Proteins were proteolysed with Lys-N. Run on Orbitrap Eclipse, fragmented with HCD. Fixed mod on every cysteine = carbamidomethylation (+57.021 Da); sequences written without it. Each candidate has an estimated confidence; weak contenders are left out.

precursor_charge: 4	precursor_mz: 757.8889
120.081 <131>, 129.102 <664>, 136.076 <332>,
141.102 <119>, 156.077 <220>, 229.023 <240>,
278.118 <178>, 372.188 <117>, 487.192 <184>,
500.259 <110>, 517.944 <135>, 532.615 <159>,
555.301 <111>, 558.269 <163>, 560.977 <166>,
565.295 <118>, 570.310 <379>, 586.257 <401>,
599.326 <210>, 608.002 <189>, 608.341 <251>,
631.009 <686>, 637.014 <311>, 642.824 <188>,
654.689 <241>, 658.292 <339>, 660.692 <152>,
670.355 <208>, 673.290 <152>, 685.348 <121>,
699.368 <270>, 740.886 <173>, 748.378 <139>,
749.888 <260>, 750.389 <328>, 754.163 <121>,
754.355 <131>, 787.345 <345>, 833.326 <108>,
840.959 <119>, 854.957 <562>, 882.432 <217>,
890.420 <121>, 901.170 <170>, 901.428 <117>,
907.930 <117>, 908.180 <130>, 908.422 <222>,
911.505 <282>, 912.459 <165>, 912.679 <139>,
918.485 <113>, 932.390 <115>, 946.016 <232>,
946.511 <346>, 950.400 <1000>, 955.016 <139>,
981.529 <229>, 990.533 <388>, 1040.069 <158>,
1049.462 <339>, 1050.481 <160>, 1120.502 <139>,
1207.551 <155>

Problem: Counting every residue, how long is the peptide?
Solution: 28 residues.

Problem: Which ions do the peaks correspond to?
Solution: 278.118 y2, 658.292 y6, 787.345 y7, 950.400 y8, 1049.462 y9, 1120.502 y10, 1207.551 y11, 372.188 b4, 670.355 b7, 882.432 b9, 642.824 b12++, 699.368 b13++, 749.888 b14++, 500.259 b14+++, 532.615 b15+++, 854.957 b16++, 570.310 b16+++, 911.505 b17++, 608.002 b17+++, 955.016 b18++, 637.014 b18+++, 990.533 b19++, 660.692 b19+++, 1040.069 b20++, 932.390 y8-H2O, 120.081 b3-H2O++, 750.389 b8-NH3, 565.295 b11-H2O++, 740.886 b14-H2O++, 946.016 b18-H2O++, 946.511 b18-NH3++, 981.529 b19-H2O++, 487.192 int YEGH, 136.076 imm(Y), 608.341 b17+++ isotope

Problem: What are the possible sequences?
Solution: KGADINAPDKHHITPLLSAVYEGHVSCV
Estimated confidence: 0.99

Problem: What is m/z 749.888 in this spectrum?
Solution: The peak at m/z 749.888 belongs to b14++, i.e. the first 14 residues (KGADINAPDKHHIT), charge 2+.